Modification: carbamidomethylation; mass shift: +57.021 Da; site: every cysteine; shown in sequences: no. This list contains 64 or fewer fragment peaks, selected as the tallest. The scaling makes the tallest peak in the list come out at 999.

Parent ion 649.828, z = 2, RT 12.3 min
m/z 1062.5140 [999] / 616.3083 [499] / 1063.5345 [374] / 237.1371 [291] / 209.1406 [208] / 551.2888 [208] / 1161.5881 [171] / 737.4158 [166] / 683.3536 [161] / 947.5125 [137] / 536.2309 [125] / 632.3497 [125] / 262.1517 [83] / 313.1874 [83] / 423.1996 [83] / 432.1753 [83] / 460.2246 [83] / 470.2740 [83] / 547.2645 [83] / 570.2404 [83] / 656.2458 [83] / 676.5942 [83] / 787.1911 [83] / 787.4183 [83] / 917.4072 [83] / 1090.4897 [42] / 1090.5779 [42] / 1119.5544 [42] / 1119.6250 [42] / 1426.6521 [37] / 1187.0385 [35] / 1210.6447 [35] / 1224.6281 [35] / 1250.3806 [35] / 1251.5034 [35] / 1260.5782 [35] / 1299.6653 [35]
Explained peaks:
a2	209.14
b2	237.14
b4	423.20
y5	616.31
b6	683.35
y8	947.51
y9	1062.51
y10	1161.59
Putative peptide: HVDAFIPQSER
Probability: 99%
Also possible: none found
Modifications: none
Theoretical neutral mass: 1297.6415 Da
Bonds covered: 5 of 10
Precursor neutral mass: 1297.641 Da
Residues whose order the peaks leave open: F5-I6, P7-R11

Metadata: Sample details: organism: Schwanniomyces etchellsii; strain: CECT 11406; material: yeast cells. Digest: trypsin. Data were collected on TripleTOF 6600+.